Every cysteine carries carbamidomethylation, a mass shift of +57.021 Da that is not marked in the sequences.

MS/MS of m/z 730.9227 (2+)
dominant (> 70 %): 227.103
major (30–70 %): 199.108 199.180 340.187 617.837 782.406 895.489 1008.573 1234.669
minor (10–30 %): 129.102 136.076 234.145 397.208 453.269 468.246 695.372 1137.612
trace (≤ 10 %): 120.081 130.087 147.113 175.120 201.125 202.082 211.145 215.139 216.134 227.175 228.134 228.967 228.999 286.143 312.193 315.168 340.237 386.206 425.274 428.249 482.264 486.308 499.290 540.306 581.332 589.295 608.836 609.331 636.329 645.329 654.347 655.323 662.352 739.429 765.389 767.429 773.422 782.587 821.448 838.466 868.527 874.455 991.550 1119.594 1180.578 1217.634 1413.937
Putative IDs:
  LIPEILSNLAYSK (prob. 0.99)
Modified residues: none | Cleavages seen: 11 of 12 | Measured neutral mass: 1459.831 Da | Residues the ladder does not order: none
Peak assignments: y1-H2O = 129.102, y1-NH3 = 130.087, Y immonium = 136.076, y1 = 147.113, PE-CO internal = 199.108, a2 = 199.180, LS internal = 201.125, SN internal = 202.082, IP internal = 211.145, y2-H2O = 216.134, PE internal = 227.103, b2 = 227.175, NL internal = 228.134, y2 = 234.145, LSN internal = 315.168, IPE internal = 340.187, SNLA internal = 386.206, y3 = 397.208, a4 = 425.274, ILSN internal = 428.249, b4 = 453.269, y4 = 468.246, PEILS internal = 540.306, y5 = 581.332, y11-H2O²⁺ = 608.836, y11-H2O²⁺ isotope = 609.331, y11²⁺ = 617.837, PEILSN internal = 654.347, y6 = 695.372, y7 = 782.406, y8 = 895.489, y9-NH3 = 991.550, y9 = 1008.573, y10 = 1137.612, y11-NH3 = 1217.634, y11 = 1234.669

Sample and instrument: Experimental condition: organism: Metallosphaera javensis; material: whole cells; treatment: none (host monoculture). Enzymatic digestion was performed using trypsin. Acquisition: HCD on Orbitrap Exploris 480.